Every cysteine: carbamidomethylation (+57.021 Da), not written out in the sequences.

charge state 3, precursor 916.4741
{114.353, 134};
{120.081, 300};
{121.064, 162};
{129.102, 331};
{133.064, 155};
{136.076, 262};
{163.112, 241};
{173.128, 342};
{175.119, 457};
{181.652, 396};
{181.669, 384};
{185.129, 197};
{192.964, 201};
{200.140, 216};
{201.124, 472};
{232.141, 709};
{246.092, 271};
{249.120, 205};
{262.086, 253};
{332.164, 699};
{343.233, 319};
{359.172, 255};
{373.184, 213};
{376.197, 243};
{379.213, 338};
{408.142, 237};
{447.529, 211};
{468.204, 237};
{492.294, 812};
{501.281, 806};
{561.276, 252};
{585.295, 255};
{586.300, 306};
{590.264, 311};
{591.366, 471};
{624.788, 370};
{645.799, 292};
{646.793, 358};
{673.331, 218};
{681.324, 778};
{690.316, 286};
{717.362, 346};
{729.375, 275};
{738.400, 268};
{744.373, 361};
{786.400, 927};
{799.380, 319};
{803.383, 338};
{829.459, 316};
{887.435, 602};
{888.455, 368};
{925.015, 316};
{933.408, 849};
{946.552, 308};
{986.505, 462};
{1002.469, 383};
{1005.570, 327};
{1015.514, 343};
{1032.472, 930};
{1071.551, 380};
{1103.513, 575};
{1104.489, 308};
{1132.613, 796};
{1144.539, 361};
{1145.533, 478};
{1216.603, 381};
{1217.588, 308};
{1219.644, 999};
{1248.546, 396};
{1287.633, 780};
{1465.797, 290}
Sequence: SIMVTGQQVAVDDALSGEQNLVLFGR [90%]
Modified residues: none
Elemental formula: C118H195N33O40S
Calculated monoisotopic mass: 2746.3960 Da
Precursor mass error: +1.6 ppm
Explained intensity: 26%
From protein: Doxorubicin resistance ATP-binding protein DrrA (drrA, P9WQL9)
Location: 83-108
Organism: Mycobacterium tuberculosis
What each peak is:
- 175.119: y1
- 232.141: y2
- 379.213: y3
- 492.294: y4
- 591.366: y5
- 946.552: y8
- 1132.613: y10
- 1219.644: y11
- 201.124: b2
- 332.164: b3
- 717.362: b7
- 1071.551: y20-NH3^2+
- 173.128: a2
- 120.081: immonium F
Another precursor seems to contribute: NMITGAAQM[+15.9949]DGAILVVAATDGPMPQTR/3 at m/z 915.79, with b2 246.092, y4 501.281, y6 729.375, y7 786.400, y9 1002.469, y11 1144.539

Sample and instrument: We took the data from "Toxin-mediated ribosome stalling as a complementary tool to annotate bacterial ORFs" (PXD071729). The sample was prepared from Mycobacterium tuberculosis H37Rv. Protease used: trypsin. The instrument was Orbitrap Eclipse.